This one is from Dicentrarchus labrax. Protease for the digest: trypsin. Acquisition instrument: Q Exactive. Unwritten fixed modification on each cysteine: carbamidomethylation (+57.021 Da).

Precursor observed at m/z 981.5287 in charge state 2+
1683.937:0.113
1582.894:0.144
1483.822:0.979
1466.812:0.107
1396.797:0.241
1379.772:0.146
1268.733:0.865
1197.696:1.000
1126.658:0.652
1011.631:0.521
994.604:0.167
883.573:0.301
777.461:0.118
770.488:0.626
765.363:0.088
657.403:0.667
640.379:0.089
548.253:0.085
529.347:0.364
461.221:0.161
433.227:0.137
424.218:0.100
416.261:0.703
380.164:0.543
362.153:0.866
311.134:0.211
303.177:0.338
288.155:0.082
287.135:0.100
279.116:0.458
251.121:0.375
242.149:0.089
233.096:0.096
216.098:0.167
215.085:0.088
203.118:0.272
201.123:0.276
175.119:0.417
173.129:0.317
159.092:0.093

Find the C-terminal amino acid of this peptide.
That is arginine (R).

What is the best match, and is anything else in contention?
FMTVSQAADQLIQIIQR
Est. probability: 99%
Other possibilities: none close

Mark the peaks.
1197.70 = y10 | 1483.82 = y13 | 362.15 = b3-H2O | 1268.73 = y11 | 416.26 = y3 | 657.40 = y5 | 1126.66 = y9 | 770.49 = y6 | 380.16 = b3 | 1011.63 = y8 | 279.12 = b2 | 175.12 = y1 | 251.12 = a2 | 529.35 = y4 | 303.18 = y2 | 173.13 = internal TV-CO | 883.57 = y7 | 201.12 = internal TV | 1396.80 = y12 | 216.10 = internal SQ | 994.60 = y8-NH3 | 461.22 = b4-H2O | 1379.77 = y12-NH3 | 1582.89 = y14 | 1683.94 = y15 | 287.14 = internal SQA | 233.10 = internal MT | 640.38 = y5-NH3 | 242.15 = internal QL | 215.09 = internal MT-H2O | 765.36 = b7 | 548.25 = b5-H2O | 288.16 = internal TVS

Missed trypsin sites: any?
No, none.

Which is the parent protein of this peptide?
diphthine methyl ester synthase (dph5, A0A8P4FZE2), residues 187 to 203.